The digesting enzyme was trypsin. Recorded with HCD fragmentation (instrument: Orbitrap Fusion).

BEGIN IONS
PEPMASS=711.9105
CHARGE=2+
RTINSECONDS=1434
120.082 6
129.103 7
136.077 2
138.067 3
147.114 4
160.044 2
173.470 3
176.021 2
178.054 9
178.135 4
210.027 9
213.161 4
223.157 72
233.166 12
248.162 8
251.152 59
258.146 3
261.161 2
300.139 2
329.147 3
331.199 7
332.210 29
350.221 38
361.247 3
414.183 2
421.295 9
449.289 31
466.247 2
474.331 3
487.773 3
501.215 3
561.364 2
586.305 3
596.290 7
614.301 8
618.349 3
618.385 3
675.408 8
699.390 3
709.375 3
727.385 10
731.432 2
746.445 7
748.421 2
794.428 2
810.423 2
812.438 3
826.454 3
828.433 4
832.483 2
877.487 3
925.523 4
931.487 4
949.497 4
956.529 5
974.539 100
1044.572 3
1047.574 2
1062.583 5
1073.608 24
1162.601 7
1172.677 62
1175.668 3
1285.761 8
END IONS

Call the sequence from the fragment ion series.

Neutral precursor mass: 1421.806 Da, from m/z 711.9105 at charge 2+.

y-ion ladder, read starting at the C-terminus, from H2O plus a proton (19.018):
y1 147.114: +128.096 = K
y2 248.162: +101.048 = T
y3 361.247: +113.085 = L/I
y4 474.331: +113.084 = L/I
y5 561.364: +87.033 = S
y6 618.385: +57.021 = G
y7 675.408: +57.023 = G
y8 746.445: +71.037 = A
y9 877.487: +131.042 = M
y10 974.539: +97.052 = P
y11 1073.608: +99.069 = V
y12 1172.677: +99.069 = V
y13 1285.761: +113.084 = L/I
From: last y ion; to: whole peptide (MH+); difference: 137.05 = H

b series, read from the N-terminus, starting from a proton (1.007):
b2 251.152: +250.145 = possibly H + L/I (order not shown)
b3 350.221: +99.069 = V
b4 449.289: +99.068 = V
b? 748.421: +299.132 = a stretch of undetermined residues
b? 949.497: +201.076 = possibly N + S (order not shown)
b? 1062.583: +113.086 = L/I
b? 1175.668: +113.085 = L/I
Final b -> MH+ less water: 229.14 = possibly K + T (order not shown)

Answer: the peptide is HIVVPMAGGSLITK, with calculated mass 1421.806 Da. The ladders do not distinguish L from I.

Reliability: secure
Peaks accounted for: y_10+ at 974.539, a_2+ at 223.157, y_12+ at 1172.677, b_2+ at 251.152, b_3+ at 350.221, b_4+ at 449.289, b_3-H2O+ at 332.210, y_11+ at 1073.608, a_4+ at 421.295, y_2+ at 248.162, y_13+ at 1285.761, y_7+ at 675.408, y_1-H2O+ at 129.103, y_8+ at 746.445, b_11+ at 1062.583, y_10-H2O+ at 956.529, b_10+ at 949.497, b_10-H2O+ at 931.487, int IV at 213.161, y_1+ at 147.114, b_12+ at 1175.668, y_4+ at 474.331, y_9+ at 877.487, y_3+ at 361.247, int PMAGGS at 501.215, y_6+ at 618.385, y_10++ at 487.773, int GSL at 258.146, b_11-H2O+ at 1044.572, y_5+ at 561.364, b_7+ at 748.421, int PMAGG at 414.183, b_10-H2O++ at 466.247, int PMA at 300.139